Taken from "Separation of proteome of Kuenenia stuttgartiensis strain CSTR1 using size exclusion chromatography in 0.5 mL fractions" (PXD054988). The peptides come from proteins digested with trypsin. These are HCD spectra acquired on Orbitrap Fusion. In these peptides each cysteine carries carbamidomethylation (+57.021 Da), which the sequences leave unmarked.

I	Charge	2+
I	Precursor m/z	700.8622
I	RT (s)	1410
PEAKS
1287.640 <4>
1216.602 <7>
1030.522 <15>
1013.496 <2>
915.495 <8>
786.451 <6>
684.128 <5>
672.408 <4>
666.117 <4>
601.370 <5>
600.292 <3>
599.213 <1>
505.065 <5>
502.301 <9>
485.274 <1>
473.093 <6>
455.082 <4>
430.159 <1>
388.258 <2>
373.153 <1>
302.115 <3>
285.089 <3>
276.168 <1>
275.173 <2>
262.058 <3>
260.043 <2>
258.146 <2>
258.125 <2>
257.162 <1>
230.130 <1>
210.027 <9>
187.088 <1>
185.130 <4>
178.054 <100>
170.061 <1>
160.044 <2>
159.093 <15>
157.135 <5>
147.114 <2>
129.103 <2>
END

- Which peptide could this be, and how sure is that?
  {"IAWDENAVNLQK": "99%"}

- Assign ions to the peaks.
  - 147.114: y1
- 275.173: y2
- 388.258: y3
- 502.301: y4
- 601.370: y5
- 672.408: y6
- 786.451: y7
- 915.495: y8
- 1030.522: y9
- 1216.602: y10
- 1287.640: y11
- 185.130: b2
- 129.103: y1-H2O
- 257.162: y2-H2O
- 258.146: y2-NH3
- 485.274: y4-NH3
- 1013.496: y9-NH3
- 600.292: y10-NH3^2
- 157.135: a2
- 373.153: internal-AWD
- 430.159: internal-DENA
- 159.093: imm. W